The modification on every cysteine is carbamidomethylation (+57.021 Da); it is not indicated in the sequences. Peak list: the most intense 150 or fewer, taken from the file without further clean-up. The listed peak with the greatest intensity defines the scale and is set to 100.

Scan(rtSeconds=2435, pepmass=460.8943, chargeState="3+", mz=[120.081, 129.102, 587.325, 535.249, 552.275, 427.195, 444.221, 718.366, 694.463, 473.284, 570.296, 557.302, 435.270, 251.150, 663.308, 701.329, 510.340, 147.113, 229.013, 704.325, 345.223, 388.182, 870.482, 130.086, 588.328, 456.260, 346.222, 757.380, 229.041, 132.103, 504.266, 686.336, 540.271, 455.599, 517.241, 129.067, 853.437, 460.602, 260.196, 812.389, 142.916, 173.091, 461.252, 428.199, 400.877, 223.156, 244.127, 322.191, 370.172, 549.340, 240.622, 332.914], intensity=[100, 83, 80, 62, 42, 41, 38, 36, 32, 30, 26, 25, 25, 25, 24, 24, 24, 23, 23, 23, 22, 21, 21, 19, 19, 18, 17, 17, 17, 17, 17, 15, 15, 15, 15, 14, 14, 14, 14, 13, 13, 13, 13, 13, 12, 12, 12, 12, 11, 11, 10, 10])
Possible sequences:
1. KDSGFQMNQLRG, 0.99
PTMs: none
Calculated mass: 1379.6616 Da
Precursor error: -0.4 ppm
Share of listed intensity explained: 38%
From protein: Serotransferrin (TF, P02787)
Measured neutral mass: 1379.661 Da
Fragment annotation: 345.223 y3 | 473.284 y4 | 587.325 y5 | 718.366 y6 | 244.127 b2 | 388.182 b4 | 535.249 b5 | 663.308 b6 | 456.260 y4-NH3 | 570.296 y5-NH3 | 370.172 b4-H2O | 517.241 b5-H2O | 120.081 Imm-F | 588.328 y5+i
Apparently also in the isolation window: KGSGNLEAIHIIK [z=3] - 147.113 y1 | 260.196 y2 | 444.221 b5 | 510.340 y4 | 557.302 b6 | 694.463 y6 | 757.380 b8

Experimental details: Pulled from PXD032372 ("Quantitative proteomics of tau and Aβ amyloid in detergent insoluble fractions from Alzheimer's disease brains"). Sample from Homo sapiens. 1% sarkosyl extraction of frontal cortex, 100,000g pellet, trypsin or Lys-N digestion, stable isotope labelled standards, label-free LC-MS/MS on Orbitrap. Conditions of this sample: material: frontal cortex; clinical group: Alzheimer's disease. The proteins underwent Lys-N digestion. Acquisition details: instrument Orbitrap Eclipse, fragmentation HCD.